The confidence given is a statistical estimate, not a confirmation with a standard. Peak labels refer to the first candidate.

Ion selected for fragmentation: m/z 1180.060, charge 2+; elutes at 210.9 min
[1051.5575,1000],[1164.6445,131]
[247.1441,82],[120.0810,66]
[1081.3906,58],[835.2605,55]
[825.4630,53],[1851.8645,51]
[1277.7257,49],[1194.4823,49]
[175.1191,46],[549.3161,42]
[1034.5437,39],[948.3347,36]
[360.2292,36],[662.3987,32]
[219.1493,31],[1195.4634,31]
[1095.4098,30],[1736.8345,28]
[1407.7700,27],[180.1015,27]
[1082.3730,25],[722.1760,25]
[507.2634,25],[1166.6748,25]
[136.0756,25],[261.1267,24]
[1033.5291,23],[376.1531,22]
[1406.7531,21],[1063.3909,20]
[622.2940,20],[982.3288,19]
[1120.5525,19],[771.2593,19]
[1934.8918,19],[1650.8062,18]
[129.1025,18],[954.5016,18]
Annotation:
120.0810  immonium F
136.0756  immonium Y
175.1191  y1
549.3161  y4
662.3987  y5
825.4630  y6
954.5016  y7
1034.5437  y8-NH3
1051.5575  y8
1164.6445  y9
1195.4634  b9
1277.7257  y10
1406.7531  y11
Likeliest peptide: (carb)-FIMDNC(cam)EELIPEYLNFIR (99%)
Share of listed intensity explained: 65%; Order taken from the database: F1-E7, N15-I17

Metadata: Biological source: Homo sapiens. Ions fragmented via HCD.